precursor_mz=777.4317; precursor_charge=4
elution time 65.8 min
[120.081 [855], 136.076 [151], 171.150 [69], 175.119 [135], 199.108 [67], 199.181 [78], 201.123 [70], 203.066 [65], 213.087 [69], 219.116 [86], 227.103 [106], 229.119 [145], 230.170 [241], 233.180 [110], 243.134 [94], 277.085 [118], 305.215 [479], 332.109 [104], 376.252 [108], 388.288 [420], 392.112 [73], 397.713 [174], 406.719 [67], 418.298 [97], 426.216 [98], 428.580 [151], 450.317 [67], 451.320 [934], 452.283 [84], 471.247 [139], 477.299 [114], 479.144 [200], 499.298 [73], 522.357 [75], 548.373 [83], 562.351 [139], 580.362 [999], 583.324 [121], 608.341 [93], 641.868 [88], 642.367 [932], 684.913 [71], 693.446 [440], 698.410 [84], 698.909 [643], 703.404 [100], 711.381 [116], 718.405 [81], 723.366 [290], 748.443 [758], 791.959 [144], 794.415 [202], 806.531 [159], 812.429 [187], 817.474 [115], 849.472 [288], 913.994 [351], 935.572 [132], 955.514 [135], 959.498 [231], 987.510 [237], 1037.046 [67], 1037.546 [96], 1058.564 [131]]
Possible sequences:
#1 (+304.21)-ATMDAGK(+304.21)LVSDEM(+15.99)VVELIEK(+304.21) [0.99]
Mods: a TMTpro tag on the N-terminus, a TMTpro tag on K7, oxidation on M13 and a TMTpro tag on K20
Theoretical neutral mass: 3105.7123 Da
Matched intensity: 62%
Source protein: Adenylate kinase 2, mitochondrial (AK2, P54819)
Organism: Homo sapiens
Observed mass: 3105.698 Da
Residues the ladder does not order: A5-K7
Ion assignments:
mz,ion
451.320,y1
580.362,y2
693.446,y3
806.531,y4
935.572,y5
376.252,b1
477.299,b2
608.341,b3
723.366,b4
642.367,b7²⁺
698.909,b8²⁺
748.443,b9²⁺
791.959,b10²⁺
849.472,b11²⁺
913.994,b12²⁺
987.510,b13²⁺
1037.046,b14²⁺
562.351,y2-H2O
201.123,int VE-CO
203.066,int SD
229.119,int VE
243.134,int EL
277.085,int EM(+15.99)
332.109,int SDE
392.112,int DEM(+15.99)
479.144,int SDEM(+15.99)
305.215,whole tag
1037.546,b14²⁺ 13C

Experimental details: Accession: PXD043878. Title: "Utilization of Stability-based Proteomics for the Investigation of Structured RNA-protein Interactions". Species of origin: Homo sapiens. Recorded for this sample: strain: LNCaP; material: nuclear lysate. The protease here was trypsin. Instrument = Orbitrap Exploris 480; fragmentation = HCD.